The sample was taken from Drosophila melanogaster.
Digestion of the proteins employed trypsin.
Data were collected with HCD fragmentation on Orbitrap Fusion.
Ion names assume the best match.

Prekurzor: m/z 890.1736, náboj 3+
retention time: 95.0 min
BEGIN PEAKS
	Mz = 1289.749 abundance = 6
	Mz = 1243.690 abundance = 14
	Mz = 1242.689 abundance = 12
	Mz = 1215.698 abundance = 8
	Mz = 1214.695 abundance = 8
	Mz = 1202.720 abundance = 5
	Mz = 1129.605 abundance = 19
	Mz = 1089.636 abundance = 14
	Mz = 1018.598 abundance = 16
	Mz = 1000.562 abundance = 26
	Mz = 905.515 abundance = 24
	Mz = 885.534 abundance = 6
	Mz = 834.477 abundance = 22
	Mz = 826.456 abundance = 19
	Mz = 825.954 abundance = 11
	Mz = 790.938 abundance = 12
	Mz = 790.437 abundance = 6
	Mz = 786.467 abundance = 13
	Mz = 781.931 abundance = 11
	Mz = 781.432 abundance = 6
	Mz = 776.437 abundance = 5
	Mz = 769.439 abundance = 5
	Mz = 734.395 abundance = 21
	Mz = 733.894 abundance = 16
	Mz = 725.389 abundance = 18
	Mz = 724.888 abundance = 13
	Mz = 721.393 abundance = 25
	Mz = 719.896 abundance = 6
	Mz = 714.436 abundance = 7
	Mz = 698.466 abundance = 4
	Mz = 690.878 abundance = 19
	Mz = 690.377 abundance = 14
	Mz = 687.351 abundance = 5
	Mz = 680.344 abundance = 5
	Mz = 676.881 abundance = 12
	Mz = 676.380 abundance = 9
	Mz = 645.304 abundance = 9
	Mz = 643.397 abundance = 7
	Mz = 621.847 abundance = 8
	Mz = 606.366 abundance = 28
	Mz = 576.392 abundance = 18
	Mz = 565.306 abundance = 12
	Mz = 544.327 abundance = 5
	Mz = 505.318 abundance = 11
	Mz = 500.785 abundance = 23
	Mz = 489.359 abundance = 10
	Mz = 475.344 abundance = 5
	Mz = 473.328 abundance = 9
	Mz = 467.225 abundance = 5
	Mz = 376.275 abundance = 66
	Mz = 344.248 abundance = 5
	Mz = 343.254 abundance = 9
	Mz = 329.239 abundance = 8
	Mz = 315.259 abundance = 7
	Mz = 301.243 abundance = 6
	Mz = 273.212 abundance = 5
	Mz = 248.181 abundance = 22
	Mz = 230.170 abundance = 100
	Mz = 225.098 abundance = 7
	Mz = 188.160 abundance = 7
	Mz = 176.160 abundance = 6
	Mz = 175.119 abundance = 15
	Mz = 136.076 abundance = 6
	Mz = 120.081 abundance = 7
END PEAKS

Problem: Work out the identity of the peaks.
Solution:
* 376.275 = y1 +K(+229.16)
* 505.318 = y2 +E
* 606.366 = y3 +T
* 721.393 = y4 +D
* 834.477 = y5 +L
* 905.515 = y6 +A
* 1018.598 = y7 +L
* 1089.636 = y8 +A
* 1202.720 = y9 +L
* 1289.749 = y10 +S
* 786.467 = b5
* 885.534 = b6 +V
* 1000.562 = b7 +D
* 500.785 = b7^2+
* 1129.605 = b8 +E
* 565.306 = b8^2+
* 1242.689 = b9 +L
* 621.847 = b9^2+
* 690.377 = b10^2+ +H
* 733.894 = b11^2+ +S
* 790.437 = b12^2+ +L
* 825.954 = b13^2+ +A
* 826.456 = y13-17^2+
* 769.439 = b5-17
* 724.888 = b11-18^2+
* 781.432 = b12-18^2+
* 1214.695 = a9
* 225.098 = int HS
* 467.225 = int ELHS
* 230.170 = intact tag
* 690.878 = b10^2+ isotope
* 725.389 = b11-18^2+ isotope
* 734.395 = b11^2+ isotope
* 1215.698 = a9 isotope
* 1243.690 = b9 isotope

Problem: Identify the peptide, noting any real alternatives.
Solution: {"(+229.16)-RGTLEVDELHSLALALDTEK(+229.16)": "99%"}

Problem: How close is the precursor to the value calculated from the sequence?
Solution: The error is +5.3 ppm, given a calculated m/z of 890.1689.